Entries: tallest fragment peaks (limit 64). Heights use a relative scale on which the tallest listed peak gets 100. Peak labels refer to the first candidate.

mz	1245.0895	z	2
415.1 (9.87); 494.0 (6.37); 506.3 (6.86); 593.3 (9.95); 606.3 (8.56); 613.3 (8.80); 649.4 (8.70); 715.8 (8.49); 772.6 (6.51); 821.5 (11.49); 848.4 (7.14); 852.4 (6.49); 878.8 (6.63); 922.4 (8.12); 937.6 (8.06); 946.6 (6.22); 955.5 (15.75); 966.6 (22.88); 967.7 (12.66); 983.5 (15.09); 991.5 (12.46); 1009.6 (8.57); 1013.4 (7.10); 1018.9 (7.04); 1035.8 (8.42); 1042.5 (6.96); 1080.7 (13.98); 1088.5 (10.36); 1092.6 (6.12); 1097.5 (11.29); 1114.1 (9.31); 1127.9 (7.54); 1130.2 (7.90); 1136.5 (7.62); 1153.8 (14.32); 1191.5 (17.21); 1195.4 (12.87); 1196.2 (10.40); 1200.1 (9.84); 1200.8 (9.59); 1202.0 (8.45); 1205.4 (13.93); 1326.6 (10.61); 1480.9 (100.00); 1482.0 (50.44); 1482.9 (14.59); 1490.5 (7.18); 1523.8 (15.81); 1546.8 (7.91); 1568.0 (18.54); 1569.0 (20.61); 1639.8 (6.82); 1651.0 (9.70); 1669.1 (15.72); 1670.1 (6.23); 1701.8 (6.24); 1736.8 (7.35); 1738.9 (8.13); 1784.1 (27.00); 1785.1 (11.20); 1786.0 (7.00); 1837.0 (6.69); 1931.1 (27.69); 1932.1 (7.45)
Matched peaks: 1480.9 [y13]; 1482.0 [y13+i]; 1931.1 [y17]; 1784.1 [y16]; 966.6 [y8]; 1569.0 [y14+i]; 1568.0 [y14]; 1523.8 [b15]; 1669.1 [y15]; 1080.7 [y9]; 967.7 [y8+i]; 991.5 [b10-H2O]; 821.5 [b8]; 1785.1 [y16+i]; 1651.0 [y15-H2O]; 1009.6 [b10]; 1202.0 [y22²⁺]; 922.4 [b9]; 1932.1 [y17+i]; 506.3 [y4]; 1837.0 [b18]; 852.4 [y7-NH3]; 1670.1 [y15+i]
Likeliest peptide: SSGDVLFDTSPDTSNPDTFLVFK
Confidence: very likely, 90%
Formula: C111H165N25O40; Monoisotopic mass: 2488.1646 Da; Share of listed intensity explained: 53%; Bond coverage: 10 of 22; Precursor neutral mass: 2488.164 Da; Order not shown by the fragments: S2-L6, P11-S14, P16-T18, L20-K23

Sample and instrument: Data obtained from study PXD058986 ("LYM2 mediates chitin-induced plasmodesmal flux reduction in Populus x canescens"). Sample source (organism): Populus tremula x Populus alba. Conditions of this sample: strain: INRA 717-1B4; material: leaf; extract: chitin bead affinity pull-down, SDS-PAGE gel slice in-gel tryptic digest. Proteins were digested with trypsin. Tandem mass spectra were obtained on LTQ Orbitrap Velos. Fragment m/z values are accurate only to about 0.5.